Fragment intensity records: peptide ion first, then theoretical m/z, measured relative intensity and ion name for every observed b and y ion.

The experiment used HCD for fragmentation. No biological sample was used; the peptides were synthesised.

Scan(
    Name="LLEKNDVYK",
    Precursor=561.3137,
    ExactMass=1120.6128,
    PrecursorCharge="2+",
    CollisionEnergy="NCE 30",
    peak_list=[(147.113, 12, "y1"), (227.175, 28, "b2"), (310.176, 12, "y2"), (356.218, 2, "b3"), (409.245, 8, "y3"), (448.230, 4, "y7++"), (504.772, 26, "y8++"), (524.271, 12, "y4"), (598.356, 2, "b5"), (713.383, 2, "b6"), (766.409, 26, "y6"), (812.451, 4, "b7"), (895.452, 100, "y7"), (975.515, 3, "b8"), (1008.536, 31, "y8")]
)

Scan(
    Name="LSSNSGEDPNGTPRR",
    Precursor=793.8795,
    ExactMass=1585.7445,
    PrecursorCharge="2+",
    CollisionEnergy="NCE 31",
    peak_list=[(175.119, 8, "y1"), (201.123, 2, "b2"), (399.222, 64, "y7++"), (402.198, 3, "b4"), (428.273, 2, "y3"), (456.736, 4, "y8++"), (489.230, 3, "b5"), (549.768, 2, "y10++"), (586.342, 2, "y5"), (593.284, 2, "y11++"), (650.305, 2, "y12++"), (675.294, 2, "b7"), (693.821, 4, "y13++"), (737.337, 1, "y14++"), (790.321, 46, "b8"), (797.438, 100, "y7"), (912.465, 3, "y8"), (1412.640, 3, "b14")]
)

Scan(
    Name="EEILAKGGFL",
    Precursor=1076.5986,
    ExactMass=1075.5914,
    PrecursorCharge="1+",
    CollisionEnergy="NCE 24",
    peak_list=[(259.092, 3, "b2"), (372.177, 23, "b3"), (485.261, 28, "b4"), (521.308, 70, "y5"), (556.298, 75, "b5"), (592.345, 47, "y6"), (684.393, 26, "b6"), (705.429, 30, "y7"), (741.414, 41, "b7"), (798.436, 44, "b8"), (818.513, 18, "y8"), (945.504, 100, "b9"), (947.556, 4, "y9")]
)

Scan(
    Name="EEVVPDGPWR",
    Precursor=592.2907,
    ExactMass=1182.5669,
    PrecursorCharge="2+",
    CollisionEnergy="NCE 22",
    peak_list=[(259.092, 9, "b2"), (358.161, 21, "b3"), (364.180, 12, "y6++"), (413.714, 3, "y7++"), (457.229, 16, "b4"), (515.273, 5, "y4"), (630.299, 1, "y5"), (727.352, 100, "y6"), (826.421, 11, "y7"), (925.489, 7, "y8")]
)